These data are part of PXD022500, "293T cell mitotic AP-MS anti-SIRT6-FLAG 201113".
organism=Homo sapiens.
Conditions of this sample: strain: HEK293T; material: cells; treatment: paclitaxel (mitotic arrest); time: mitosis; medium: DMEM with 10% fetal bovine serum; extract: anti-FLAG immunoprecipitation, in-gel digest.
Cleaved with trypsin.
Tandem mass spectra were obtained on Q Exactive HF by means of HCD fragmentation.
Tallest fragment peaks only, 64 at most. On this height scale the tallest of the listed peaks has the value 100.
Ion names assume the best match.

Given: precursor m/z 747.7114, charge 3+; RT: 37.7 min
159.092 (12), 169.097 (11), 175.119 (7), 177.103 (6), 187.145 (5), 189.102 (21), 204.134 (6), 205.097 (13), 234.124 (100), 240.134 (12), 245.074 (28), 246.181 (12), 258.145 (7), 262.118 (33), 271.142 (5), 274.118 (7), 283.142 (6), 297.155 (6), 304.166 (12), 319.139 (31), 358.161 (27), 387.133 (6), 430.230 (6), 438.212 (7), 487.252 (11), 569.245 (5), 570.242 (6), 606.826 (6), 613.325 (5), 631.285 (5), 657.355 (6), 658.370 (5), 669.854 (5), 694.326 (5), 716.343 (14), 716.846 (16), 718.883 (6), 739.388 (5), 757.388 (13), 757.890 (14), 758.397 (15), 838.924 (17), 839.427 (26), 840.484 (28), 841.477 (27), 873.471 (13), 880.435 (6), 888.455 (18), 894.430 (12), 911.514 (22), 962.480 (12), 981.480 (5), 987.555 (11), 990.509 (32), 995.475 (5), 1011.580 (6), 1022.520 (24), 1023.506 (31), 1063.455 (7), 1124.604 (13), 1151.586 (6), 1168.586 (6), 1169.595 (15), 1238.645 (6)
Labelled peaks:
y2	246.181
y10	987.555
y11	1124.604
y12	1238.645
y14++	757.388
y15++	838.924
y16++	888.455
y18++	990.509
b2	262.118
b3	319.139
a2	234.124
internal GFV	304.166
y14++ isotope	757.890
y14++ 2nd isotope	758.397
y15++ isotope	839.427
Proposed peptides:
* [Carbamidomethyl]-GFGFVYFQNHDAADKAAVVK, 35%
Precursor neutral mass: 2240.112 Da